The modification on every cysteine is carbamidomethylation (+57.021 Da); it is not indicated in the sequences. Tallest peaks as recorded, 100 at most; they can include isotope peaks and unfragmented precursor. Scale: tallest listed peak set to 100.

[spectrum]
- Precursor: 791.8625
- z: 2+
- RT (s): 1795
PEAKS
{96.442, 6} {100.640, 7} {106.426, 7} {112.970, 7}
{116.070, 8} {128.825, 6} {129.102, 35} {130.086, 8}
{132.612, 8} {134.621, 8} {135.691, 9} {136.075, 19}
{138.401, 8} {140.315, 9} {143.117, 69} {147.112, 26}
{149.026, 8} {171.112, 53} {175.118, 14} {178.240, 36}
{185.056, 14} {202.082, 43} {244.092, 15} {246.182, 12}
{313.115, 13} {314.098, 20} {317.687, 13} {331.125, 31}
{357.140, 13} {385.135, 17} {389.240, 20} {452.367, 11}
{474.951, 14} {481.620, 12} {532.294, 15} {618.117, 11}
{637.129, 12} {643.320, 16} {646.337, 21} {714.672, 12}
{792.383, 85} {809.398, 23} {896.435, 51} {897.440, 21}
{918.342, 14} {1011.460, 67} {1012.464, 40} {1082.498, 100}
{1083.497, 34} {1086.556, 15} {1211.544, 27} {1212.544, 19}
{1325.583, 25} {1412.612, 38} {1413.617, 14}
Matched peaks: 147.112 -> y1; 246.182 -> y2; 389.240 -> y3; 532.294 -> y4; 646.337 -> y5; 809.398 -> y6; 896.435 -> y7; 1011.460 -> y8; 1082.498 -> y9; 1211.544 -> y10; 1325.583 -> y11; 1412.612 -> y12; 171.112 -> b2; 129.102 -> y1-H2O; 130.086 -> y1-NH3; 143.117 -> a2; 202.082 -> int. SN; 244.092 -> int. NE; 313.115 -> int. SNE-H2O; 331.125 -> int. SNE; 136.075 -> imm(Y); 897.440 -> y7 isotope; 1012.464 -> y8 isotope; 1083.497 -> y9 isotope; 1212.544 -> y10 isotope; 1413.617 -> y12 isotope
Candidate: AVSNEADSYNE(me)E(me)VK
Conf.: fairly high, 90%
Could also be: none
Modified residues: methylation on E11 and methylation on E12
Formula: C66H103N17O28
Calculated mass: 1581.7158 Da
Precursor mass error: -3.4 ppm
Share of listed intensity explained: 67%
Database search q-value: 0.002

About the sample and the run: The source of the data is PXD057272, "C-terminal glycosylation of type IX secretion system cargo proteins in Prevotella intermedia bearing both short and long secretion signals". The origin of the sample is Prevotella intermedia ATCC 25611 = DSM 20706. Experimental condition: strain: ATCC 25611; medium: brain-heart infusion and tryptic soy broth with hemin, vitamin K and cysteine; time: 24 h growth. The sample was digested using trypsin. How were the spectra acquired? On Orbitrap Fusion Lumos, using HCD.